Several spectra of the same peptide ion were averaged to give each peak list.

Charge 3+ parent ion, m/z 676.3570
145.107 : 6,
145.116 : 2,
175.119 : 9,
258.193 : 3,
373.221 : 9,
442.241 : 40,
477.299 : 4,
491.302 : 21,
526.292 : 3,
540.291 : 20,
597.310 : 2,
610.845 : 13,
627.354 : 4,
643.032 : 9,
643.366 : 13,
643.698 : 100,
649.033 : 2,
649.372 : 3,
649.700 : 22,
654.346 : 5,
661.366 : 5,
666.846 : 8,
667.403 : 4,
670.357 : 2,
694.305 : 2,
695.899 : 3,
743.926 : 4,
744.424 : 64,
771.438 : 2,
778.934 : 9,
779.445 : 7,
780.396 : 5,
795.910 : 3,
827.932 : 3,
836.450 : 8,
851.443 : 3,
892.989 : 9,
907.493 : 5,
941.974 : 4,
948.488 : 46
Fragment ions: 175.119 is y1 +R, 780.396 is y6, 851.443 is y7 +A, 948.488 is y8 +P, 610.845 is y9++ +K[iTRAQ4plex], 695.899 is y11++ +GL, 744.424 is y12++ +P, 827.932 is y13++ +S[Phospho], 258.193 is b1 +[iTRAQ4plex]-I, 373.221 is b2 +D, 540.291 is b7++, 795.910 is b12++, 778.934 is y13-H3PO4++, 442.241 is b3-H3PO4, 491.302 is b7-H3PO4++, 836.450 is b13-H2O++, 643.698 is p-H3PO4+++, 670.357 is p-H2O+++, 145.107 is intact tag, 779.445 is y13-H3PO4++ isotope
Potential peptides:
  [iTRAQ4plex]-IDS[Phospho]PGLK[iTRAQ4plex]PASQQVYR, probability 0.99
Mods: an iTRAQ 4-plex tag on the N-terminus, phosphorylation on S3 and an iTRAQ 4-plex tag on K7 | Order taken from the database: G5-L6, S10-Q12, V13-Y14

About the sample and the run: In terms of species, the sample is from Mus musculus. Frag. method: HCD.